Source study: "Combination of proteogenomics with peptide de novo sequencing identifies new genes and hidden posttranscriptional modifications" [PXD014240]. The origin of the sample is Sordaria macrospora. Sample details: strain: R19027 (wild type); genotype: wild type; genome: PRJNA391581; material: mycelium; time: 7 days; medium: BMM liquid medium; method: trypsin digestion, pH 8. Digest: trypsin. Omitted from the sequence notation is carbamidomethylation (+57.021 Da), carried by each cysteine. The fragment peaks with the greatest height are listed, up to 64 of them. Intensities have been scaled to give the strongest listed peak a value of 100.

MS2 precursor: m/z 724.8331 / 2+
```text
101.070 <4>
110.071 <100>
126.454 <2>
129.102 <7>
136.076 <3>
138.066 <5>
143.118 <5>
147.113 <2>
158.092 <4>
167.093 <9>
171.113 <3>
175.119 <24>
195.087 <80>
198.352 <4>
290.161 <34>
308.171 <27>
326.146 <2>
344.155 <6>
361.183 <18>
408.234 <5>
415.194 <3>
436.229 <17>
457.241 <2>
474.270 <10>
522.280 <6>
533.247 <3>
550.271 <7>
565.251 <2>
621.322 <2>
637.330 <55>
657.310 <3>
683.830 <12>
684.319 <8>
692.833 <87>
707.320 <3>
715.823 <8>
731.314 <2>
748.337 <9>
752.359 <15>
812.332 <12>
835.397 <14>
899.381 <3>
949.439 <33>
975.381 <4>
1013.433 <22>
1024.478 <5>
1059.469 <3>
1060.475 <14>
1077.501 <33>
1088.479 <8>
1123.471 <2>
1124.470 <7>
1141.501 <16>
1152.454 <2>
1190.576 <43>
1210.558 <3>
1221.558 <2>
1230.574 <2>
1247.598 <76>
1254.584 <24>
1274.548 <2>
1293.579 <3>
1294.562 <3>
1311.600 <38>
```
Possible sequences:
* HGLQNM[+15.9949]DYLGER (99%)
Chemical formula: C60H93N19O21S
Bonds covered: 10 of 11
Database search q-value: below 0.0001
Organism: Sordaria macrospora
Measured neutral mass: 1447.652 Da
Fragment annotation: 101.070 [imm(Q)], 110.071 [imm(H)], 136.076 [imm(Y)], 143.118 [int. GL-CO], 158.092 [y1-NH3], 167.093 [a2], 171.113 [int. GL], 175.119 [y1], 195.087 [b2], 290.161 [b3-H2O], 308.171 [b3], 344.155 [y3-NH3], 361.183 [y3], 408.234 [a4], 436.229 [b4], 457.241 [y4-NH3], 474.270 [y4], 522.280 [a5], 533.247 [b5-NH3], 550.271 [b5], 637.330 [y5], 692.833 [parent-CH4SO++], 715.823 [parent-H2O++], 748.337 [b7-CH4SO], 752.359 [y6], 812.332 [b7], 835.397 [y7-CH4SO], 899.381 [y7], 949.439 [y8-CH4SO], 1013.433 [y8], 1024.478 [b9-CH4SO], 1077.501 [y9-CH4SO], 1088.479 [b9], 1123.471 [y9-H2O], 1124.470 [y9-NH3], 1141.501 [y9], 1190.576 [y10-CH4SO], 1247.598 [y11-CH4SO], 1254.584 [y10], 1274.548 [b11], 1293.579 [y11-H2O], 1294.562 [y11-NH3], 1311.600 [y11]